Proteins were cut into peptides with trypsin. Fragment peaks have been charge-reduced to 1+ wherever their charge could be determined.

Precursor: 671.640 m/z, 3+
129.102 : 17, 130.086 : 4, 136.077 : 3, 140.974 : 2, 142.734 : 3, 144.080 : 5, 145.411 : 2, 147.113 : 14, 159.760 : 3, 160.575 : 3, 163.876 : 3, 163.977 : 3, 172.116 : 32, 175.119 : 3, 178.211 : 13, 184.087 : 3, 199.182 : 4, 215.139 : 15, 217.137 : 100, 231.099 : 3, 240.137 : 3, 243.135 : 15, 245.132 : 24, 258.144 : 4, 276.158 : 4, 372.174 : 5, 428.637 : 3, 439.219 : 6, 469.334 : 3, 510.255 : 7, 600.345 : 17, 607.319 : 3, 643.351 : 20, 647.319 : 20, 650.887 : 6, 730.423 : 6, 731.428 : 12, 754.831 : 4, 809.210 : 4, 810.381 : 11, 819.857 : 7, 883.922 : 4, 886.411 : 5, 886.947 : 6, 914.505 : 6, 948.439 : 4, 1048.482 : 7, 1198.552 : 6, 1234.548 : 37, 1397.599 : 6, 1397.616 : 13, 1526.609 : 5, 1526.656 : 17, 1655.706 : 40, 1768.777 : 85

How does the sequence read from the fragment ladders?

The precursor at m/z 671.640 with charge 3+ has a neutral mass of 2011.898 Da.

y ladder from the C-terminus, baseline water + proton = 19.018:
y1 147.113: +128.095 = K
y2 276.158: +129.045 = E
y3 439.219: +163.061 = Y
y4 510.255: +71.036 = A
y5 647.319: +137.064 = H
y6 810.381: +163.062 = Y
y8 1048.482: +238.101 = perhaps H + T (order unknown)
y? 1234.548: +186.066 = perhaps W, or A + D, or E + G (order unknown)
y? 1397.616: +163.068 = Y
y? 1526.656: +129.040 = E
y? 1655.706: +129.050 = E
y? 1768.777: +113.071 = L/I
Whole peptide (MH+) minus the last y ion: 244.13 = perhaps F + P, or L/I + M (order unknown)

From these steps alone: {244.13}LEEY{186.066}{238.101}YHAYEK. L is written for L/I.

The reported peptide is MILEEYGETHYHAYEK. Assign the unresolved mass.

MI accounts for the 244.13 gap (calc. 244.125).
GE accounts for the 186.066 gap (calc. 186.064).
TH accounts for the 238.101 gap (calc. 238.107).
Peptide mass: 2011.899 Da (calculated).

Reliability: 0.99
Matched peaks:
129.10: y1-H2O+
130.09: y1-NH3+
136.08: Y immonium
147.11: y1+
215.14: int(LE-CO)
217.14: a2+
231.10: int(ET)
243.14: int(LE)
245.13: b2+
258.14: y2-H2O+
276.16: y2+
372.17: int(LEE)
439.22: y3+
510.26: y4+
647.32: y5+
754.83: y12-H2O++
810.38: y6+
1048.48: y8+
1234.55: y10+
1397.62: y11+
1526.66: y12+
1655.71: y13+
1768.78: y14+